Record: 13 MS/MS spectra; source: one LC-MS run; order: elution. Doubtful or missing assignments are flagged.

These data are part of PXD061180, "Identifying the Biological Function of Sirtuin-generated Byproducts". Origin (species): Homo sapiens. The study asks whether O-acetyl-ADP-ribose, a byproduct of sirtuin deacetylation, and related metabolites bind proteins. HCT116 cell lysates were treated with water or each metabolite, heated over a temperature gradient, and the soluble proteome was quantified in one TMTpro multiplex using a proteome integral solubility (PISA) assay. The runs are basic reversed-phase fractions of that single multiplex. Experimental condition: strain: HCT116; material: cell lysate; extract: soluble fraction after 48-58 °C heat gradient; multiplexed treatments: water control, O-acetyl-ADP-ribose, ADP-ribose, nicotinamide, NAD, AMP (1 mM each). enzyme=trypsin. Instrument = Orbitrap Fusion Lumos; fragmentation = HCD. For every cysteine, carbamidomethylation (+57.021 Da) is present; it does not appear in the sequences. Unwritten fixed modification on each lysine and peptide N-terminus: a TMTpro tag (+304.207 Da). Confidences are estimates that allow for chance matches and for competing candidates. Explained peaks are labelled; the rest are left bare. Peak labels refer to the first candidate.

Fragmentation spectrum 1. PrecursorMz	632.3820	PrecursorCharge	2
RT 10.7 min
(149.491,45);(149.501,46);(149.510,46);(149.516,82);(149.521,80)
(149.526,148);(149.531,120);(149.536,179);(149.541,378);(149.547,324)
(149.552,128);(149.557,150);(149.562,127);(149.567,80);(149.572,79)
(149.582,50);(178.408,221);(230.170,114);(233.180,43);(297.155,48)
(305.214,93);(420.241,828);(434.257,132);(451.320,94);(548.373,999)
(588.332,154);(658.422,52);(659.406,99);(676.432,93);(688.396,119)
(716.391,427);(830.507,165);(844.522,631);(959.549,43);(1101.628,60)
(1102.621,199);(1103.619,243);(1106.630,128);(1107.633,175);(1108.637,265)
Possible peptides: unassigned

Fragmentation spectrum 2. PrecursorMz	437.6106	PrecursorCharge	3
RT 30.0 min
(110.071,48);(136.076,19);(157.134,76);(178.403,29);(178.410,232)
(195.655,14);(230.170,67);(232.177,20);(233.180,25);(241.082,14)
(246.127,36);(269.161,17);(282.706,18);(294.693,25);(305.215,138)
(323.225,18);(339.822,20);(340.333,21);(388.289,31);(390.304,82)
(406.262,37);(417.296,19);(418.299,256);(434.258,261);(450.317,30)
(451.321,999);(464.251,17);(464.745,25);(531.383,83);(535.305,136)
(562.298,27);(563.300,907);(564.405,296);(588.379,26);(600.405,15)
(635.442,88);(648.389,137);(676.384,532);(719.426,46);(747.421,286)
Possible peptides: unidentified

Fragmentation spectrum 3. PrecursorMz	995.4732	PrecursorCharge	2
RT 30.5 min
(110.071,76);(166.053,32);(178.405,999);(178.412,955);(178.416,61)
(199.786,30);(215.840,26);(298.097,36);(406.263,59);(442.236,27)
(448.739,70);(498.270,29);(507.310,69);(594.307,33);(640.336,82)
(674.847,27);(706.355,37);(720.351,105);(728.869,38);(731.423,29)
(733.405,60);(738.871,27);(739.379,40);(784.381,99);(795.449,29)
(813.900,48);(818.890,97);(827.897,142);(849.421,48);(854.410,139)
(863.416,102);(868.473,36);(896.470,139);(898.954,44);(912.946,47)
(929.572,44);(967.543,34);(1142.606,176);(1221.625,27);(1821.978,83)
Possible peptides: unknown

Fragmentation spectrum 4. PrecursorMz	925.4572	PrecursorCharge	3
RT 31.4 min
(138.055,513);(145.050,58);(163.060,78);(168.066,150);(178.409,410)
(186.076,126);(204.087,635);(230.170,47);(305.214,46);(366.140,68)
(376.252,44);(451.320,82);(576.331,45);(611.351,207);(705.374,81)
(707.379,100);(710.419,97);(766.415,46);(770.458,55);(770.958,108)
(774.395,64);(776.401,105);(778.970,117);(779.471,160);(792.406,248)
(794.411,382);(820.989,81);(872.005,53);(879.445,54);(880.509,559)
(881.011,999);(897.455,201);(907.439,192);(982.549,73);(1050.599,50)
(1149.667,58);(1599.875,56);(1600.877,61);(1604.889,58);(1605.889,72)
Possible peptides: no reliable match

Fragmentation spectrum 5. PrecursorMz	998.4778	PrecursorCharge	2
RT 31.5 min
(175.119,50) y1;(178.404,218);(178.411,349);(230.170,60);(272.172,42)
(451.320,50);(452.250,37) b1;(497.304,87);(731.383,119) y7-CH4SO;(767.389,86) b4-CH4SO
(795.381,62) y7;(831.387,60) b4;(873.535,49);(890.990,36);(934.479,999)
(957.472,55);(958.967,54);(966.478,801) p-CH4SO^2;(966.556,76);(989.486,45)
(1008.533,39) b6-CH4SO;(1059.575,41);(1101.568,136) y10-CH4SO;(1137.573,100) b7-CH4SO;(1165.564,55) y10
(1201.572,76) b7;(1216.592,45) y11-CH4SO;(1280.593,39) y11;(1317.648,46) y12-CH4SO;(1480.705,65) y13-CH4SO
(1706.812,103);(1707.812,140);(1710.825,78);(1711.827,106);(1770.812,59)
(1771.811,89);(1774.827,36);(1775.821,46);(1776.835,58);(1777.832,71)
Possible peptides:
#1 M[Oxidation]YTDIQEPM[Oxidation]FSAAR [90%]
Calculated monoisotopic mass: 1994.9402 Da
Backbone bonds with an ion: 5 of 13
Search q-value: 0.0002
Taxon: Homo sapiens

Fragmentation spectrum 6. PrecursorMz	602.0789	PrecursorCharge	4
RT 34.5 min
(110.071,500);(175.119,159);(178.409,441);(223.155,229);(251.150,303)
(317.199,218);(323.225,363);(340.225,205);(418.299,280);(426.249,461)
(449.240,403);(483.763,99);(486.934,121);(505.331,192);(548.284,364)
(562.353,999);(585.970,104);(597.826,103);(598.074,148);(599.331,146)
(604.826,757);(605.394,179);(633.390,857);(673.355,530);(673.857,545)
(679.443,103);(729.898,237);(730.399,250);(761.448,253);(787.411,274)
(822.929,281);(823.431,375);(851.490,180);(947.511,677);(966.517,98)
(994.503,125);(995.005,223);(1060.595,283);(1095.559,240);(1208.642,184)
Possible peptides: no confident match

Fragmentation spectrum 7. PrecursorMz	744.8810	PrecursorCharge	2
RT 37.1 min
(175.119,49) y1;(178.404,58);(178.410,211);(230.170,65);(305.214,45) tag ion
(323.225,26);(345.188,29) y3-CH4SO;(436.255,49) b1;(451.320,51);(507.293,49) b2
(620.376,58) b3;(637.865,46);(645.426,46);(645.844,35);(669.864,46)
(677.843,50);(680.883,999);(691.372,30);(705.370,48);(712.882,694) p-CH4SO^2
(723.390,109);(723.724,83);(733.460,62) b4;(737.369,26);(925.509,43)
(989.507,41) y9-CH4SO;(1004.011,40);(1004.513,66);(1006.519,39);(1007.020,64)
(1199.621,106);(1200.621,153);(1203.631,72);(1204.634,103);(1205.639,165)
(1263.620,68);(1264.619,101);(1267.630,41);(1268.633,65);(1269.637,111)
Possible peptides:
#1 MALLM[Oxidation]AEM[Oxidation]SR [90%]
Calculated monoisotopic mass: 1487.7471 Da
Backbone bonds with an ion: 5 of 9
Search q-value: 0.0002
Taxon: Homo sapiens

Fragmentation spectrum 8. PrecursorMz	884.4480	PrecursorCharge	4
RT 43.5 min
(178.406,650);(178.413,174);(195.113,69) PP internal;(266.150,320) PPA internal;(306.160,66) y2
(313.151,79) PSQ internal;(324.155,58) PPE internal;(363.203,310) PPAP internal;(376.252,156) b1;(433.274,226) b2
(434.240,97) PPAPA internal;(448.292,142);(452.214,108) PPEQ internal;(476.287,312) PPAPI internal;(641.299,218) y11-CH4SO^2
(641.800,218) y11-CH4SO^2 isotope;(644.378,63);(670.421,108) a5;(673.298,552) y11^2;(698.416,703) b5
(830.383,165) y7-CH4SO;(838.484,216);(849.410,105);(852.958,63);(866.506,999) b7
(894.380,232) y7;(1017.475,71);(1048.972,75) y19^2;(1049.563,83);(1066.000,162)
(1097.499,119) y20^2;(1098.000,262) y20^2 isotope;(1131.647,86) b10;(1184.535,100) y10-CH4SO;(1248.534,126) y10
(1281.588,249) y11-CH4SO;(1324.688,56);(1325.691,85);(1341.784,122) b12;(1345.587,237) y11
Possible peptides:
#1 AGPPAPAPPAPIPPPAPSQSSPPEQPQSM[Oxidation]EMR [80%]
#2 AGPPAPAPPAPIPPPAPSQSSPPEQPQSMEM[Oxidation]R [5%]
Taxon: Homo sapiens

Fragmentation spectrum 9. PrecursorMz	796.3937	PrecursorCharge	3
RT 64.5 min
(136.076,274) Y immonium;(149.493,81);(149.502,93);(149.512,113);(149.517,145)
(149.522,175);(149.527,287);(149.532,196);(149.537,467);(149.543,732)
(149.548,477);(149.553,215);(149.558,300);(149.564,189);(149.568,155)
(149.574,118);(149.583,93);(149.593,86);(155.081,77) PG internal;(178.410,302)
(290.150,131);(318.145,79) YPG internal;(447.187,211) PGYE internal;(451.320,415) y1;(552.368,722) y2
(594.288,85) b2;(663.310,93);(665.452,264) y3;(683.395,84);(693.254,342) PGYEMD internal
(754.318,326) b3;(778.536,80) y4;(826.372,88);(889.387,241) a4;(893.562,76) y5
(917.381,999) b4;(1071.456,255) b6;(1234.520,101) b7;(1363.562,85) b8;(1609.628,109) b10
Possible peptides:
#1 CECYPGYEMDLLTK [99%]
Calculated monoisotopic mass: 2386.1504 Da
Backbone bonds with an ion: 11 of 13
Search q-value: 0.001
Taxon: Homo sapiens

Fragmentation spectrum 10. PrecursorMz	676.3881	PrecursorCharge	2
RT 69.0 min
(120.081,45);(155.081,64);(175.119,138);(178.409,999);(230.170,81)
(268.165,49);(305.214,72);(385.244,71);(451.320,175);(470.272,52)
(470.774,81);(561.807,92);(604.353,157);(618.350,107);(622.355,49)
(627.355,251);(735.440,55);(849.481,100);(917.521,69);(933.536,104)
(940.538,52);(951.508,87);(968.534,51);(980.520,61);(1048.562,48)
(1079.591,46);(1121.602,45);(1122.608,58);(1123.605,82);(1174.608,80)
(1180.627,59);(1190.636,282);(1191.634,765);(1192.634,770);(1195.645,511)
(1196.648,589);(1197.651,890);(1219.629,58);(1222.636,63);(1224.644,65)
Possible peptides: unidentified

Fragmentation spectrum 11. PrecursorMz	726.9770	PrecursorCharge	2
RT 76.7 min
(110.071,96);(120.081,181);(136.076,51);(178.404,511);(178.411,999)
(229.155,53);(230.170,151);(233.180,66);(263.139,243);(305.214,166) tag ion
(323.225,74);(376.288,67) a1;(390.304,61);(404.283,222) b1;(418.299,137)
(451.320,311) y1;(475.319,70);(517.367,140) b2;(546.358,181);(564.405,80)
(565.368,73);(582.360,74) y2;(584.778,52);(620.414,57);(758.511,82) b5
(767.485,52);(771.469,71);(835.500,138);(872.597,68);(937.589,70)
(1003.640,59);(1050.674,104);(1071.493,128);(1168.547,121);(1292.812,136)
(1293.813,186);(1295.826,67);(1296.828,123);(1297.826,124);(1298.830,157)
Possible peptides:
#1 VIGIAIMK [80%]

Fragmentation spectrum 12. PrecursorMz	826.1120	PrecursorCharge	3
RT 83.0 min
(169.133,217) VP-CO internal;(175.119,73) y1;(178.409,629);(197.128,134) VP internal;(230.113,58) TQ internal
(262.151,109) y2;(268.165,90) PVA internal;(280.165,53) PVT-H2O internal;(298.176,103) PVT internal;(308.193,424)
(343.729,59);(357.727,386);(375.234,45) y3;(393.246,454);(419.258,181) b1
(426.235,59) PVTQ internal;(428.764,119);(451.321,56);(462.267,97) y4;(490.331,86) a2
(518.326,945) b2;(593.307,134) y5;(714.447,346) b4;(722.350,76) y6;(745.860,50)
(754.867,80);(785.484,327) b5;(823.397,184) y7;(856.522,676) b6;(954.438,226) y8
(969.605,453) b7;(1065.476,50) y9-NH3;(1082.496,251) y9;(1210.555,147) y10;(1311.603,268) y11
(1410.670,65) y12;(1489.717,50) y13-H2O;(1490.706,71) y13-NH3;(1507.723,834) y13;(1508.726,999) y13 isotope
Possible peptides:
#1 NVPVAALPVTQQMTEMSISR [99%]
Calculated monoisotopic mass: 2475.3150 Da
Backbone bonds with an ion: 18 of 19
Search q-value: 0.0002
Taxon: Homo sapiens

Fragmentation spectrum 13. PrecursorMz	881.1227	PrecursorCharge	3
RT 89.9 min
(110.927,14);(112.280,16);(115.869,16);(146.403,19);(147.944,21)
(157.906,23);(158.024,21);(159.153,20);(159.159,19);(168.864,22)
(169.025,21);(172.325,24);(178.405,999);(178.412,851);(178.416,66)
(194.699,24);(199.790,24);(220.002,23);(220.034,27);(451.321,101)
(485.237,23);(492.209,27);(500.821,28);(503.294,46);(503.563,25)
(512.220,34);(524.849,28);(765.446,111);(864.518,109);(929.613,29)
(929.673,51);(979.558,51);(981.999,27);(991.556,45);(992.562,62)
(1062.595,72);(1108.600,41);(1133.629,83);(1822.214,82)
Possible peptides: unidentified